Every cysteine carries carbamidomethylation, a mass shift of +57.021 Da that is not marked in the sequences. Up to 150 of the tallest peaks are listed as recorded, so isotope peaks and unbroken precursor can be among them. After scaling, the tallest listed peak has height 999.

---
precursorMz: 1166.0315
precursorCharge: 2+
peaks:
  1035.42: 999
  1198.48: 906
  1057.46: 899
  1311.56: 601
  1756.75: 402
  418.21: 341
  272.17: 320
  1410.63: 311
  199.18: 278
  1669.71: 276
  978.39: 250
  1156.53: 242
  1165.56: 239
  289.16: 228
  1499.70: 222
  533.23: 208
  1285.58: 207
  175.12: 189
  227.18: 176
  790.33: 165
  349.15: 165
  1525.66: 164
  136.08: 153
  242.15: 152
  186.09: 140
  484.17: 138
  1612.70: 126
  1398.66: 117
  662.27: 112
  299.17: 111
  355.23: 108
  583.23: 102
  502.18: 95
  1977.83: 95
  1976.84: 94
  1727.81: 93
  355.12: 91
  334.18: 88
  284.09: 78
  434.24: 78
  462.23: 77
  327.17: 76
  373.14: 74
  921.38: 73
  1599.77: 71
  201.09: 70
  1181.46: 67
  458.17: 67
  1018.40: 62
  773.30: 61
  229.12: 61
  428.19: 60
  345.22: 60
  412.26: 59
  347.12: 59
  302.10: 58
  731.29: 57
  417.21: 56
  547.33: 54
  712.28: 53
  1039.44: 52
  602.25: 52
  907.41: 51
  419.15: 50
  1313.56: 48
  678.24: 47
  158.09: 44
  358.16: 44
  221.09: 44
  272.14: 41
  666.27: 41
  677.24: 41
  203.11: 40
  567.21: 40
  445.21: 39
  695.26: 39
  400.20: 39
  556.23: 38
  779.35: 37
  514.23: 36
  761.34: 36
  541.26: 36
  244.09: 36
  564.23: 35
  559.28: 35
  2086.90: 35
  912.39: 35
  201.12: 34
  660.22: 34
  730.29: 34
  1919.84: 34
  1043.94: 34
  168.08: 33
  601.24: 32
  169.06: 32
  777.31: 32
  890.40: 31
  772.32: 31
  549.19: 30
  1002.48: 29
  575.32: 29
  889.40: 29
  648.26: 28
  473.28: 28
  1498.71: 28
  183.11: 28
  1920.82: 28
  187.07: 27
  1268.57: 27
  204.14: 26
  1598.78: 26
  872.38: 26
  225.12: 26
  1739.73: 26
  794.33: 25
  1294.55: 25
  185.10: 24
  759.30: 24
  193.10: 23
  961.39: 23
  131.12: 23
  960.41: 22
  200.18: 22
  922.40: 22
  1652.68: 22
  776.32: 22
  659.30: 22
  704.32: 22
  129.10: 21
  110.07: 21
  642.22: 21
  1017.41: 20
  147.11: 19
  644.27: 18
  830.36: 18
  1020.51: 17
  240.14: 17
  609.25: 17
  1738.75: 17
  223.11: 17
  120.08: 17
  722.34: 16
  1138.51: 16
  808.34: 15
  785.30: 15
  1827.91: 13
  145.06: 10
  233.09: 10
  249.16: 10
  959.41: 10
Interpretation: ILQGYSGSDVLYGGMQEDENR - very high, 99%
Chemical formula: C98H151N27O37S | Intensity explained: 60% | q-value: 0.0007 | Measured neutral mass: 2330.048 Da | Order taken from the database: none
Identified fragments: 136.08 = imm(Y), 145.06 = internal-SG, 158.09 = y1-NH3, 175.12 = y1, 186.09 = internal-QG, 193.10 = internal-GY-CO, 199.18 = a2, 200.18 = a2 iso1, 221.09 = internal-GY, 227.18 = b2, 242.15 = internal-LQ, 244.09 = internal-EN, 272.14 = y2-NH3, 289.16 = y2, 299.17 = internal-LQG, 334.18 = internal-LYG, 347.12 = internal-SGSD, 349.15 = internal-QGY, 355.12 = internal-QED-H2O, 355.23 = b3, 373.14 = internal-QED, 400.20 = y3-H2O, 412.26 = b4, 418.21 = y3, 462.23 = internal-LQGY, 502.18 = internal-QEDE, 533.23 = y4, 547.33 = a5, 575.32 = b5, 644.27 = y5-H2O, 662.27 = y5, 772.32 = y6-H2O, 773.30 = y6-NH3, 790.33 = y6, 921.38 = y7, 960.41 = y17(2+), 978.39 = y8, 1002.48 = b10-H2O, 1017.41 = y9-H2O, 1018.40 = y9-NH3, 1035.42 = y9, 1043.94 = y19-H2O(2+), 1181.46 = y10-NH3, 1198.48 = y10, 1294.55 = y11-NH3, 1311.56 = y11, 1410.63 = y12, 1525.66 = y13, 1612.70 = y14, 1652.68 = y15-NH3, 1669.71 = y15, 1738.75 = y16-H2O, 1739.73 = y16-NH3, 1756.75 = y16, 1976.84 = y18, 1977.83 = y18 iso1, 2086.90 = y19-H2O

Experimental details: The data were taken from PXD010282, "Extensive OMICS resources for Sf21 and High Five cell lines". Organisms in this study: Spodoptera frugiperda and Trichoplusia ni. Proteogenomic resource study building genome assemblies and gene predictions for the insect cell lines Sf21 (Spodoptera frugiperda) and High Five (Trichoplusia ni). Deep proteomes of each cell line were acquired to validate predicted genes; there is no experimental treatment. Recorded for this sample: strain: Sf21; material: cells; extract: tryptic peptides, high pH reversed-phase prefractionated; method: MaxQuant Andromeda peak list, HCD FTMS. Digestion enzyme: trypsin. Fragment m/z values are singly charged equivalents where a charge could be assigned, and as recorded otherwise.